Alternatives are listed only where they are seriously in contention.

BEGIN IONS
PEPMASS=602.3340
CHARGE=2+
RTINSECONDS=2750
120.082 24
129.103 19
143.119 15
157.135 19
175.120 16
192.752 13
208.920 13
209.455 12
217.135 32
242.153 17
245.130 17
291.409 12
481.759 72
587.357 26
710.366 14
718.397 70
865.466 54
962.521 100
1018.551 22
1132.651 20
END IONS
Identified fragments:
y1 175.120
y5 587.357
y6 718.397
y7 865.466
y8 962.521
y8^2+ 481.759
b3 242.153
PF-CO internal 217.135
PF internal 245.130
immonium F 120.082
First choice: GALPFMADLLR (99%)
Mods: none
Error: +4.4 ppm
Intensity explained: 73%
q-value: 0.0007
Observed mass: 1202.653 Da
Residues the ladder does not order: G1-L3, A7-L10

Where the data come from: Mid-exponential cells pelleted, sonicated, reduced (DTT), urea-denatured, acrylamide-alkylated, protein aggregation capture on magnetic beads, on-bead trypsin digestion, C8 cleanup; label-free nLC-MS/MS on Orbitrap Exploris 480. The sample: material: cells; genotype: wild type; treatment: electron donor: methanol; dose: 20 mM; medium: sulfate basal medium with cobalt and vitamin B12; time: mid-exponential phase. Digestion was done with trypsin. MS2 spectra: HCD, acquired on Orbitrap Exploris 480.